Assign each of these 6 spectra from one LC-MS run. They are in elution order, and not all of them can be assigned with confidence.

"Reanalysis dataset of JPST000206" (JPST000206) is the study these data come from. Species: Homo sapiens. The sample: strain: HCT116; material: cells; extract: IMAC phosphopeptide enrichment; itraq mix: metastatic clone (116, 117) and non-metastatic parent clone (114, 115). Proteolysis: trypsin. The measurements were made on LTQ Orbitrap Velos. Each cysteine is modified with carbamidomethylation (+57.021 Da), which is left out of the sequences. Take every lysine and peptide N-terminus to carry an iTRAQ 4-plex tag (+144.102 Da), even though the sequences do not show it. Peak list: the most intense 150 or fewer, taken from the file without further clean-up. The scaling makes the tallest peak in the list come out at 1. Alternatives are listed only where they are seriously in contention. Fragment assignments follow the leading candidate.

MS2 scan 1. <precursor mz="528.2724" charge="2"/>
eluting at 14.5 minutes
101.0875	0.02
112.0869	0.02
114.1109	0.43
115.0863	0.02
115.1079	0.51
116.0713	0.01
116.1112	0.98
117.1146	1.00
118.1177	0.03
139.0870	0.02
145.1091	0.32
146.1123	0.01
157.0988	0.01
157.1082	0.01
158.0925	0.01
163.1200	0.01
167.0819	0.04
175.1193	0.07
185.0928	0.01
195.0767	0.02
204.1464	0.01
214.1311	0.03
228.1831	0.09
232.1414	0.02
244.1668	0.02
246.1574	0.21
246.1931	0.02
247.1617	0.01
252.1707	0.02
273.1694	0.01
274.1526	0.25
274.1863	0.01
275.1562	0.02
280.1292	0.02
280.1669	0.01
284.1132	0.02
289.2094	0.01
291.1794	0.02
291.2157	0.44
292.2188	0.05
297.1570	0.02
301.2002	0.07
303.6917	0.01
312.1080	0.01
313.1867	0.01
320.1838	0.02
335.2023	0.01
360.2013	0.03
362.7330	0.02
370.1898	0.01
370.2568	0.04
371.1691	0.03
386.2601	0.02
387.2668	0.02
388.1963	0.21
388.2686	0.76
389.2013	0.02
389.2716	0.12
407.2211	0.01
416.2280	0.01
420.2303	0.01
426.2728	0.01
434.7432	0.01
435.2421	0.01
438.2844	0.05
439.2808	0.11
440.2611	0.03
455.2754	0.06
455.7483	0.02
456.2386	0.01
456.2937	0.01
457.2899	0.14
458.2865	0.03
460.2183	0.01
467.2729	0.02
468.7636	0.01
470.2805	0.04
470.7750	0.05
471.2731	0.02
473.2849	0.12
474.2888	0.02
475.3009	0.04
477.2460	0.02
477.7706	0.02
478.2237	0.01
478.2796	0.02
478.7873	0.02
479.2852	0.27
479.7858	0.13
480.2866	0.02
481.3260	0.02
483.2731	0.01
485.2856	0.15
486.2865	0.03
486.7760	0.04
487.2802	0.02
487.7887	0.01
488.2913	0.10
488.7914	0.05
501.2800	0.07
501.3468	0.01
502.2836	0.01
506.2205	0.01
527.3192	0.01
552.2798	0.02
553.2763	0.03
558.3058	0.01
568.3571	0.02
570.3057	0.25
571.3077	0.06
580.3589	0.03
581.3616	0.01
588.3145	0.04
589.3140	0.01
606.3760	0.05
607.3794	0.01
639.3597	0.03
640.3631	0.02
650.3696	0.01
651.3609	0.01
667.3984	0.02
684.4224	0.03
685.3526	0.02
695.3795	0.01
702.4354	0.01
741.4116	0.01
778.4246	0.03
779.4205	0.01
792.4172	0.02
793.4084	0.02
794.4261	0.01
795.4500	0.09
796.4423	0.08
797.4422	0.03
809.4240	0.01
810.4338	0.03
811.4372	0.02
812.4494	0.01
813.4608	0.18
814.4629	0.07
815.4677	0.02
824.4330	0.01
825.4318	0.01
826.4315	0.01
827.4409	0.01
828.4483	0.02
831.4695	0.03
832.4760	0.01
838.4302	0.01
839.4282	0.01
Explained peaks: [(114.1109, "reporter"), (115.1079, "reporter"), (116.1112, "reporter"), (117.1146, "reporter"), (118.1177, "reporter iso1"), (145.1091, "intact tag"), (146.1123, "intact tag iso1"), (246.1574, "a1"), (247.1617, "a1 iso1"), (274.1526, "b1"), (274.1863, "y1-NH3"), (275.1562, "b1 iso1"), (291.2157, "y1"), (292.2188, "y1 iso1"), (360.2013, "a3"), (370.2568, "y2-H2O"), (388.1963, "b3"), (388.2686, "y2"), (389.2013, "b3 iso1"), (389.2716, "y2 iso1"), (479.2852, "prec-H3PO4^2"), (479.7858, "prec-H3PO4^2 iso1"), (480.2866, "prec-H3PO4^2 iso2"), (570.3057, "b5-H3PO4"), (571.3077, "b5-H3PO4 iso1"), (684.4224, "y6-H3PO4")]
Proposed peptide: EGGS[+79.9663]IPK
How sure: weak
Not ruled out: EGGIS[+79.9663]PK [very weak]
Two adjacent residues could be the other way round.

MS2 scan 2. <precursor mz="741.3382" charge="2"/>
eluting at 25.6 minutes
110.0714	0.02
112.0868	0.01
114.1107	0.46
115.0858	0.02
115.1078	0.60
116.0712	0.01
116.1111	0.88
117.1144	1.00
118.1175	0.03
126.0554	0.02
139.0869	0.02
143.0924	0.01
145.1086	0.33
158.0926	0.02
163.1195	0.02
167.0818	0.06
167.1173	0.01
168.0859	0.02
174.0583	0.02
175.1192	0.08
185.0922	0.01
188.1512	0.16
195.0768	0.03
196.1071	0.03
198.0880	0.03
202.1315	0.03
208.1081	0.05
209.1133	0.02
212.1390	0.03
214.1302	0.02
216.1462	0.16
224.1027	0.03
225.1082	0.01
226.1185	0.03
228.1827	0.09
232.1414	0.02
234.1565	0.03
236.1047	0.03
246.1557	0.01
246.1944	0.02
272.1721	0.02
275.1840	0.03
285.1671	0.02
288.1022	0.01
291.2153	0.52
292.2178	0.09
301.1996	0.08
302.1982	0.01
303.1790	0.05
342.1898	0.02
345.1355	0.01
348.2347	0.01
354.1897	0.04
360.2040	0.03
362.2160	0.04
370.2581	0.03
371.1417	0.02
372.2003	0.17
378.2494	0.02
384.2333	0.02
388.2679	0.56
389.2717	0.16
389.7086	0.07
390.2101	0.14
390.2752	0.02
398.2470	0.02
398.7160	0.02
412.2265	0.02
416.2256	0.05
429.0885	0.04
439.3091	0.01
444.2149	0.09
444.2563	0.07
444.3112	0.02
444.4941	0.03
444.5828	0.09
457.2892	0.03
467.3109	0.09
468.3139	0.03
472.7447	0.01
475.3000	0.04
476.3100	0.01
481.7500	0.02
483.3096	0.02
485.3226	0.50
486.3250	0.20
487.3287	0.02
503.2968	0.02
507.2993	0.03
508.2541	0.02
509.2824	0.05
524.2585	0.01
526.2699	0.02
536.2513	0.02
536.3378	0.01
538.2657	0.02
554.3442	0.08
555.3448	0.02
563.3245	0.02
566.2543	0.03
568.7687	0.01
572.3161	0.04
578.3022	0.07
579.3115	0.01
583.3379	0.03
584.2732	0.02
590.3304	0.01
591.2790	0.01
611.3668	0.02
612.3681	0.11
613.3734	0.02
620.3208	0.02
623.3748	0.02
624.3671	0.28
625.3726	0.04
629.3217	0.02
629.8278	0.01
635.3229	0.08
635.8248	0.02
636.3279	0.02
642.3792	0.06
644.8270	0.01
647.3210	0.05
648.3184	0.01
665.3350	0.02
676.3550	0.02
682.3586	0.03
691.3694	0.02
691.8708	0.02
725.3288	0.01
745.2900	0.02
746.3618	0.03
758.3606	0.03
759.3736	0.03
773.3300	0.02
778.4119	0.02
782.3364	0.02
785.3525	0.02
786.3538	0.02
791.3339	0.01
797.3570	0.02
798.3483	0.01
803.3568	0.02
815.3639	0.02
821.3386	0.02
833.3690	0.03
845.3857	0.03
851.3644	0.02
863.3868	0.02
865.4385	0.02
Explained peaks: none made
Proposed peptide: none found

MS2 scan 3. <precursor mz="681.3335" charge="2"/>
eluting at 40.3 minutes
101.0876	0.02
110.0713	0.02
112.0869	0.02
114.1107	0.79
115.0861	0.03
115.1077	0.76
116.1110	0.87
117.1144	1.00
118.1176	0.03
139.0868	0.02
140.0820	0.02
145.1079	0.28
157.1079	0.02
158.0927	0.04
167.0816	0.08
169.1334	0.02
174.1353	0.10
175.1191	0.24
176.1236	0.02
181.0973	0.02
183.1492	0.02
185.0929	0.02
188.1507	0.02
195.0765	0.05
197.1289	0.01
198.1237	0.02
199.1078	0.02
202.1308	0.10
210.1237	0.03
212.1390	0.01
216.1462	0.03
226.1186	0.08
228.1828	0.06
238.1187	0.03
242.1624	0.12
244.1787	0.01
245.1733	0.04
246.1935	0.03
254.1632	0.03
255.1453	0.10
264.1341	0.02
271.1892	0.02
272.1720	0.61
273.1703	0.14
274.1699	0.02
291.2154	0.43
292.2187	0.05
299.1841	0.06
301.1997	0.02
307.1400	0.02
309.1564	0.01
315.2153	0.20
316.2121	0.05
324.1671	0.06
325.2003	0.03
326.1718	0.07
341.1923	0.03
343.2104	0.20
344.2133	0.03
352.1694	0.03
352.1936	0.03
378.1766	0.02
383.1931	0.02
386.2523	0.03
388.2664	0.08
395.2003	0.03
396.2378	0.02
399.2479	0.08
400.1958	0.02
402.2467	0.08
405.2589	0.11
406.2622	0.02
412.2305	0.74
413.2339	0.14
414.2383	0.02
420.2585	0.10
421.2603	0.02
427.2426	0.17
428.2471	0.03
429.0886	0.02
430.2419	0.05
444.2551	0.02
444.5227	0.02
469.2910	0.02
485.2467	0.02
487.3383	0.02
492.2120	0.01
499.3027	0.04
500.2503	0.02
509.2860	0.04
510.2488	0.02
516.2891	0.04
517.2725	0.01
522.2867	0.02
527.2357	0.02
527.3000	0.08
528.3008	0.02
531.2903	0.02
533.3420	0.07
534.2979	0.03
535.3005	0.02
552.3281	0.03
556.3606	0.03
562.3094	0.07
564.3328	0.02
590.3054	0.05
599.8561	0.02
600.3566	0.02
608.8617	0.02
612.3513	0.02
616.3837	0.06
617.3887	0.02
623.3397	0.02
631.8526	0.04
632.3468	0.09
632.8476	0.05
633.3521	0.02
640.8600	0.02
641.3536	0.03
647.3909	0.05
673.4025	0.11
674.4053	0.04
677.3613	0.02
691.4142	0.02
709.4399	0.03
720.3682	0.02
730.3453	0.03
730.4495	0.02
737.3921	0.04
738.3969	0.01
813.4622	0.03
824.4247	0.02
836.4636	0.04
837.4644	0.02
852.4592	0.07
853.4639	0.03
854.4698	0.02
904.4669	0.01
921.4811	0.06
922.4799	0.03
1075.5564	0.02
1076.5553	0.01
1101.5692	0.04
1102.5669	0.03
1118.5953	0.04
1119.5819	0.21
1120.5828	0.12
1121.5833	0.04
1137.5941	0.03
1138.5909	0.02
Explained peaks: none made
Proposed peptide: unassigned

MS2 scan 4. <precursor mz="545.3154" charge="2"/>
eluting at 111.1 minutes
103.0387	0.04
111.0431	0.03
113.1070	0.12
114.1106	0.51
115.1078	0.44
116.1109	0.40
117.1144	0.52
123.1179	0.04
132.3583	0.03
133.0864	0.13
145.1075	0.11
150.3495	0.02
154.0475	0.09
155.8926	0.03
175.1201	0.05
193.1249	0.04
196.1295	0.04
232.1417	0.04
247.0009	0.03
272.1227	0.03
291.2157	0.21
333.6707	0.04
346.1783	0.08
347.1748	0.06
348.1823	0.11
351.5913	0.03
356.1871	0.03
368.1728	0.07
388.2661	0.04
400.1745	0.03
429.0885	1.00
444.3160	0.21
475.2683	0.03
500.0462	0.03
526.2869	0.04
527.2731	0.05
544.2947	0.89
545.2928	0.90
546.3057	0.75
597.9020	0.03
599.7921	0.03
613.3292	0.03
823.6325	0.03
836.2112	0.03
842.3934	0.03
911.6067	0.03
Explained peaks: none made
Proposed peptide: no peptide assigned

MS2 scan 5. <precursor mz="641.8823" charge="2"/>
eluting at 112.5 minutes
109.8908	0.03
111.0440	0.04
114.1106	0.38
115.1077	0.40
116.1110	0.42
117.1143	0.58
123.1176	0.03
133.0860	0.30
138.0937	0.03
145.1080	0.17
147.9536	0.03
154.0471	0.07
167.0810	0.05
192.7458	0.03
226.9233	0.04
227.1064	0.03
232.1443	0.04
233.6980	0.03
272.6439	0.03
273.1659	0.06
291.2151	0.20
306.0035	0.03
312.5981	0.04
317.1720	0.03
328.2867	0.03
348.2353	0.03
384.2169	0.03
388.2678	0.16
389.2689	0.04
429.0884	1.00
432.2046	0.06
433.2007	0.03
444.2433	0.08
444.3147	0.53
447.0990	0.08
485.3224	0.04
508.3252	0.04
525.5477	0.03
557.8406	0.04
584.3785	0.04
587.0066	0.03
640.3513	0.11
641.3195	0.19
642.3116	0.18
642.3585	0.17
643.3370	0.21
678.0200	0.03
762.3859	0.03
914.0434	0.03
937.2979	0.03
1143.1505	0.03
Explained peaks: [(114.1106, "reporter"), (115.1077, "reporter"), (116.1110, "reporter"), (117.1143, "reporter"), (145.1080, "intact tag"), (273.1659, "b1"), (291.2151, "y1"), (388.2678, "y2"), (389.2689, "y2 iso1"), (485.3224, "y3"), (584.3785, "y4")]
Proposed peptide: QETVPVPPK
How sure: weak

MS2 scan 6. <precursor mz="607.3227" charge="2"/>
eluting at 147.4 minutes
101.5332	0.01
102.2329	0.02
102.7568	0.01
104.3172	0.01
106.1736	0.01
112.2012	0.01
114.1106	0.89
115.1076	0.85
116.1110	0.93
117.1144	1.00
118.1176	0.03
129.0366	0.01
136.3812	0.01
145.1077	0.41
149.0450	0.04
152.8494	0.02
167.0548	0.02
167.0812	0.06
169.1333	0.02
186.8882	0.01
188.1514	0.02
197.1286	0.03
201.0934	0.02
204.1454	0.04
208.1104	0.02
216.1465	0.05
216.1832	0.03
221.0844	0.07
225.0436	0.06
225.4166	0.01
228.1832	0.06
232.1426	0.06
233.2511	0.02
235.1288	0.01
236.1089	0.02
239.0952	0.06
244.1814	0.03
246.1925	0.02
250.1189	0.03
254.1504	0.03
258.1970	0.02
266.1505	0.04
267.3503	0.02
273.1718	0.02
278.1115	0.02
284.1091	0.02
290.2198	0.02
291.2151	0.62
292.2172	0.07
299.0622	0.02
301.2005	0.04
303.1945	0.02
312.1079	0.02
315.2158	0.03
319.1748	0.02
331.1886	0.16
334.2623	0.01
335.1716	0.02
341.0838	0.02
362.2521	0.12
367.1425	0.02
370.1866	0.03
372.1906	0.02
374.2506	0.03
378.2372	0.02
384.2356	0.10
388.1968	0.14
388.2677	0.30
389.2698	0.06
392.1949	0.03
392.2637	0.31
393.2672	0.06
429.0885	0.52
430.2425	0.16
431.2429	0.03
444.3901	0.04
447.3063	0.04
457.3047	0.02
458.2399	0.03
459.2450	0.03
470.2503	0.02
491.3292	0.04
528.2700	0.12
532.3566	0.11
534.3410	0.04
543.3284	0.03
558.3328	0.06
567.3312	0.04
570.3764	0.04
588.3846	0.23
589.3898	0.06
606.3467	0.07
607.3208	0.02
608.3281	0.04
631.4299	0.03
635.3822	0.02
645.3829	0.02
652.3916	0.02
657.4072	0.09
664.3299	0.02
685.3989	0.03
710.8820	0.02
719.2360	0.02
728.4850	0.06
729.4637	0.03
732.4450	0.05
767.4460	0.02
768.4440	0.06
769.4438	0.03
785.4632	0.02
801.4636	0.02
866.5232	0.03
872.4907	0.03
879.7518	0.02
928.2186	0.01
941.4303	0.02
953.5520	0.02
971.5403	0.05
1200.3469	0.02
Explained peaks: none made
Proposed peptide: no peptide assigned